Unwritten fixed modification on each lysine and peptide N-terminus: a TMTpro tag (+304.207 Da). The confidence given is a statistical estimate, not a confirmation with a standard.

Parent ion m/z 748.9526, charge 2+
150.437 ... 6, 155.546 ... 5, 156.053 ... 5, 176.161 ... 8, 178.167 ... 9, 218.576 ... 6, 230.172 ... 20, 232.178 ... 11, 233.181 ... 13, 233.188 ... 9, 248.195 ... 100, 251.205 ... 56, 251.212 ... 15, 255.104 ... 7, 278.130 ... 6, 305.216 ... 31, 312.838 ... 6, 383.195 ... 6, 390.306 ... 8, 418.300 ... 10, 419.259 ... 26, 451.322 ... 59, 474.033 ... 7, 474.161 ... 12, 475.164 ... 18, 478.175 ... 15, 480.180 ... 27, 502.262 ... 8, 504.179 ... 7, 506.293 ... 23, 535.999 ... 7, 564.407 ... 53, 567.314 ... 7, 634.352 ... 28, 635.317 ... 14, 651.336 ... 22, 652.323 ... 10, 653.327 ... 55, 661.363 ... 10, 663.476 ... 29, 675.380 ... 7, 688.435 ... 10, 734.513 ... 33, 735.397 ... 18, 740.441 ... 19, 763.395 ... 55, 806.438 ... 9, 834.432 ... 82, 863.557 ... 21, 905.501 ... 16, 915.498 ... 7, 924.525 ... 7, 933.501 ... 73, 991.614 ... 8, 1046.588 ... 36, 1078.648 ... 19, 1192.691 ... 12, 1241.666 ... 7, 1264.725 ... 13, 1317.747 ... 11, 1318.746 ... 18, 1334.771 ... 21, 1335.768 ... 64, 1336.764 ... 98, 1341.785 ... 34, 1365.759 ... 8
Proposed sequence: NSQEAVLK
Match confidence: 99%
Other possibilities: none close
Modifications: only the fixed ones
Chemical formula: C53[13C]14H115N13[15N]4O20
Cleavages seen: 7 of 7
Protein: Tyrosine-protein kinase Fer (Fer, P70451)
Residues: 9-16
Explained peaks: 305.216 tag ion; 419.259 b1; 451.322 y1; 506.293 b2; 564.407 y2; 634.352 b3; 663.476 y3; 734.513 y4; 735.397 a4; 740.441 parent-17^2+; 763.395 b4; 806.438 a5; 834.432 b5; 863.557 y5; 905.501 a6; 915.498 b6-18; 933.501 b6; 991.614 y6; 1046.588 b7; 1078.648 y7

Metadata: Species: Mus musculus. Recorded for this sample: run type: fraction series; material: hippocampus; fraction: 40. Protein cleavage by trypsin. Instrument: Orbitrap Exploris 480; fragmentation: HCD.